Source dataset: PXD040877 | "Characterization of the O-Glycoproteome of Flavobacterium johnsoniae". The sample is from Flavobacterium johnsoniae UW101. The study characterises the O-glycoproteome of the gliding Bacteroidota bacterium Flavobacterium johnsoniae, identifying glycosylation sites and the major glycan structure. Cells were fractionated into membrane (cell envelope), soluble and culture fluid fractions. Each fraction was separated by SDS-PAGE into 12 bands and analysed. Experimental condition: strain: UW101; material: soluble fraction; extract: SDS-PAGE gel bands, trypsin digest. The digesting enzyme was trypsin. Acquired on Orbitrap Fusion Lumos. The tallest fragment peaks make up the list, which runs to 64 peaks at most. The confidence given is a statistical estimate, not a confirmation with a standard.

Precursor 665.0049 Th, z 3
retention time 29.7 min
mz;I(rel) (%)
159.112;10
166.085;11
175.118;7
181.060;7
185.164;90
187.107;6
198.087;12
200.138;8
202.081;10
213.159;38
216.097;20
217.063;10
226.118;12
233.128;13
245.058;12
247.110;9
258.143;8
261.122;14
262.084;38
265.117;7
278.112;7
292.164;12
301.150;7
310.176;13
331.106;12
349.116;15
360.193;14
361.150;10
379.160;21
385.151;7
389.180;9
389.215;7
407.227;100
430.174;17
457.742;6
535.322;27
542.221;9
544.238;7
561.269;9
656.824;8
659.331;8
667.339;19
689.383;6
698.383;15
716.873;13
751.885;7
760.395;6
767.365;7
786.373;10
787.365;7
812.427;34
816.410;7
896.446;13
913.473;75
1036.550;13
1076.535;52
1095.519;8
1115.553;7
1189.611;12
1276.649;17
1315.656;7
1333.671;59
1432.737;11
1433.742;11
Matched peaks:
m/z 310.176: y2 +YK
m/z 407.227: y3 +P
m/z 535.322: y4 +K
m/z 698.383: y5 +Y
m/z 812.427: y6 +N
m/z 913.473: y7 +T
m/z 1076.535: y8 +Y
m/z 1189.611: y9 +L
m/z 1276.649: y10 +S
m/z 1333.671: y11 +G
m/z 667.339: y11++
m/z 1432.737: y12 +V
m/z 716.873: y12++
m/z 760.395: y13++ +S
m/z 213.159: b2 +LV
m/z 360.193: b3 +M[Oxidation]
m/z 561.269: b5 +NS
m/z 292.164: y2-H2O
m/z 389.215: y3-H2O
m/z 896.446: y7-NH3
m/z 1315.656: y11-H2O
m/z 544.238: b5-NH3
m/z 786.373: b8-H2O
m/z 787.365: b8-NH3
m/z 185.164: a2
m/z 659.331: prec-NH3+++
m/z 159.112: internal SV-CO
m/z 187.107: internal SV
m/z 198.087: internal TN-H2O
m/z 202.081: internal NS
m/z 216.097: internal TN
m/z 233.128: internal PY-CO
m/z 247.110: internal VM[Oxidation]
m/z 258.143: internal GSL
m/z 261.122: internal PY
m/z 262.084: internal M[Oxidation]N
m/z 265.117: internal YT
m/z 278.112: internal NY
m/z 301.150: internal NSV
m/z 331.106: internal M[Oxidation]NS-H2O
m/z 349.116: internal M[Oxidation]NS
m/z 361.150: internal VM[Oxidation]N
m/z 379.160: internal YTN
m/z 542.221: internal YTNY
m/z 1433.742: y12 iso1
Proposed peptide: LVM[Oxidation]NSVGSLYTNYKPYK (confident, 99%)
Chemical formula: C91H141N21O27S
Mass error: -4.9 ppm
Protein: Translocation and assembly module TamB C-terminal domain-containing protein (Fjoh_4592, A5FB26)
Residues: 594-610
Species: Flavobacterium johnsoniae
Neutral mass: 1991.993 Da